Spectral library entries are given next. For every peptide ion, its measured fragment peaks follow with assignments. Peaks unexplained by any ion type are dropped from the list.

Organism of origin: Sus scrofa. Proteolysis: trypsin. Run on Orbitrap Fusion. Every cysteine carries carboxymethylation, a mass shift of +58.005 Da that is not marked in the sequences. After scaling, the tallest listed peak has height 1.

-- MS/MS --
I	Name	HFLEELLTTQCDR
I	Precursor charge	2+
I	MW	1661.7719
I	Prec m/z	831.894
Ion m/z | Height | Ion
:-: | :-: | :-:
175.118 | 0.137 | y1
257.139 | 0.341 | a2
285.134 | 0.699 | b2
380.208 | 0.262 | b3-H2O
390.204 | 0.031 | int(FLE)
398.219 | 0.121 | b3
519.244 | 0.029 | int(FLEE)
527.256 | 0.107 | b4
579.220 | 0.056 | y4
638.293 | 0.042 | b5-H2O
656.304 | 0.106 | b5
680.268 | 0.114 | y5
741.395 | 0.047 | a6
769.388 | 0.167 | b6
781.315 | 0.292 | y6
822.889 | 0.263 | p-H2O++
882.470 | 0.148 | b7
894.401 | 0.333 | y7
965.518 | 0.024 | b8-H2O
983.512 | 0.040 | b8
1007.481 | 0.241 | y8
1136.526 | 0.297 | y9
1265.568 | 0.507 | y10
1360.653 | 0.032 | y11-H2O
1378.651 | 1.000 | y11
1525.720 | 0.327 | y12
Est. probability: 99%